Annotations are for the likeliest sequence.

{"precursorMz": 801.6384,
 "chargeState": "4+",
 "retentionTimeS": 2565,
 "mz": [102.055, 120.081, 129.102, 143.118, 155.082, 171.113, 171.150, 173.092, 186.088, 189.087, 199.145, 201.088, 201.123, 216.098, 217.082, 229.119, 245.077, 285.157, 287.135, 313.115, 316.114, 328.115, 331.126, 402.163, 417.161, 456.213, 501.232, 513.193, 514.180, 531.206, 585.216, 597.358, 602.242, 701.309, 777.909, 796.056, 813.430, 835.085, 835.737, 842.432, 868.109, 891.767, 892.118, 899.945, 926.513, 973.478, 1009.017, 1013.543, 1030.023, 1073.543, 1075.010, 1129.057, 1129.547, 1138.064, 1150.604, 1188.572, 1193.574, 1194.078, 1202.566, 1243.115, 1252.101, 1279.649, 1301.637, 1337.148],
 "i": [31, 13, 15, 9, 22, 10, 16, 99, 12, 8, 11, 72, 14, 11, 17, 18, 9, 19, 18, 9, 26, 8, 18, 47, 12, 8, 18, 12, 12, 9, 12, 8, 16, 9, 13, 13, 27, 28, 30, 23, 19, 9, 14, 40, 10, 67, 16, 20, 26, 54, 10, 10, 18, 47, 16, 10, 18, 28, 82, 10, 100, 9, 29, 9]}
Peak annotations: {"y4": 597.358, "y6": 813.430, "y7": 926.513, "y8": 1013.543, "y9": 1150.604, "y10": 1279.649, "y12²⁺": 777.909, "y13²⁺": 842.432, "y14²⁺": 899.945, "y15²⁺": 973.478, "y16²⁺": 1030.023, "y17²⁺": 1073.543, "y18²⁺": 1138.064, "y19²⁺": 1202.566, "y20²⁺": 1252.101, "y20³⁺": 835.085, "y21²⁺": 1301.637, "y21³⁺": 868.109, "y22²⁺": 1337.148, "y22³⁺": 891.767, "b2": 201.088, "b3": 316.114, "b4": 417.161, "b5": 531.206, "b6": 602.242, "b7": 701.309, "y1-H2O": 129.102, "y18-H2O²⁺": 1129.057, "y18-NH3²⁺": 1129.547, "y19-H2O²⁺": 1193.574, "y19-NH3²⁺": 1194.078, "y20-H2O²⁺": 1243.115, "b5-H2O": 513.193, "b5-NH3": 514.180, "b6-NH3": 585.216, "a2": 173.092, "internal AV-CO": 143.118, "internal AV": 171.113, "internal VV-CO": 171.150, "internal NA": 186.088, "internal DT-CO": 189.087, "internal VV": 199.145, "internal SL": 201.123, "internal TN": 216.098, "internal DT": 217.082, "internal VE": 229.119, "internal ED": 245.077, "internal NAV": 285.157, "internal TNA": 287.135, "internal DTN-H2O": 313.115, "internal DTN": 331.126, "internal DTNA": 402.163, "Imm-E": 102.055, "Imm-F": 120.081}
Sequences that fit:
1. AEDTNAVVEESLFDEFKEHSISEFFRK (99%)
Modified residues: none
Formula: C143H211N35O49
Monoisotopic mass: 3202.5095 Da
Intensity explained: 90%
Cleavages seen: 20 of 26
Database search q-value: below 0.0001
Protein: Type 2 DNA topoisomerase 6 subunit B (top6B, Q6LYK2)
Protein positions: 2-28
Precursor neutral mass: 3202.524 Da
Residues the ladder does not order: A1-E2, F16-K17, S22-E23, F24-K27

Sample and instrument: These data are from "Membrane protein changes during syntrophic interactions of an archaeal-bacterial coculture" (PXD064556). Species in the dataset: Nitratidesulfovibrio vulgaris str. Hildenborough and Methanococcus maripaludis S2. Conditions of this sample: treatment: monoculture; material: whole cells; medium: CCMA medium, anaerobic, 37 °C; time: stationary phase. The proteins had been digested by trypsin. Fragmentation: HCD; instrument: Orbitrap Exploris 480.